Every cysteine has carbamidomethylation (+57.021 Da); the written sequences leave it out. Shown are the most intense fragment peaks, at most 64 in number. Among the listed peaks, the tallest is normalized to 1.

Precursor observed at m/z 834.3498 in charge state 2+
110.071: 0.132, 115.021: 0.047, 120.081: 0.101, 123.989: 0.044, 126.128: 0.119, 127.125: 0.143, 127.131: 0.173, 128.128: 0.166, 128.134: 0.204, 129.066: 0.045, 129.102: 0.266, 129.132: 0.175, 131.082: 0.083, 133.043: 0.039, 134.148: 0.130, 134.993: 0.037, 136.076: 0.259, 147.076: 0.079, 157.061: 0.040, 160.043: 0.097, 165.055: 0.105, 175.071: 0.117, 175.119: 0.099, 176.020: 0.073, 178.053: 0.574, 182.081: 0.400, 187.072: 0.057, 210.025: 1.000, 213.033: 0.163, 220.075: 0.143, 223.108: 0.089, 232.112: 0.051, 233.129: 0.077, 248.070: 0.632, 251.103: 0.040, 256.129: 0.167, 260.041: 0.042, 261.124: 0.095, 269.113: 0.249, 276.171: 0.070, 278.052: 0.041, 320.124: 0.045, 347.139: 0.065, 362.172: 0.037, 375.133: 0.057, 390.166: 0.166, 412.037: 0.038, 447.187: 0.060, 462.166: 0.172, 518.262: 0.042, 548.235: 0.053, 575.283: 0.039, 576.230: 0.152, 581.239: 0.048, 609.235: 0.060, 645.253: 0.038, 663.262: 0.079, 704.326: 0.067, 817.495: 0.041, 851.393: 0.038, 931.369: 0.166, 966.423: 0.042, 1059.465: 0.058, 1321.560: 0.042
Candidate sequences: {"SCVDFKPYEGESSY": "99%"}
Molecular formula: C73H102N16O27S
Precursor mass error: +1.8 ppm
Share of listed intensity explained: 37%
Bond coverage: 7 of 13
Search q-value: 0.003
Protein's organism: Mus musculus
Peptide ends: one end was not made by the enzyme
Residues whose order the peaks leave open: S1-C2, P7-S12
Peak annotations: 182.08 = y1; 269.11 = y2; 931.37 = y8; 1059.47 = y9; 1321.56 = y11; 248.07 = b2; 347.14 = b3; 462.17 = b4; 609.24 = b5; 251.10 = y2-18; 220.08 = a2; 581.24 = a5; 362.17 = int(VDF); 375.13 = int(CVD); 390.17 = int(PYE); 447.19 = int(PYEG); 518.26 = int(KPYE); 576.23 = int(PYEGE); 663.26 = int(PYEGES); 120.08 = imm F; 133.04 = imm C(cam); 136.08 = imm Y

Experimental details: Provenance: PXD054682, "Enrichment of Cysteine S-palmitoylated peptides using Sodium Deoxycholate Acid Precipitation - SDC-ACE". The study's record names Acyrthosiphon pisum and Mus musculus. Conditions of this sample: material: tissue membrane protein fraction (pooled TMT mix of six tissues); tmt channels: kidney, heart, brain, liver, brown adipose tissue, white adipose tissue (2 replicates each), tissue mixture; extract: SDC-ACE enriched de-palmitoylated peptides; method: TMTpro labelling, high pH RP fractionation, Orbitrap Exploris 480, HCD; fraction: high pH fraction 02. Proteolysis was carried out with trypsin. For these spectra the fragmentation method was HCD.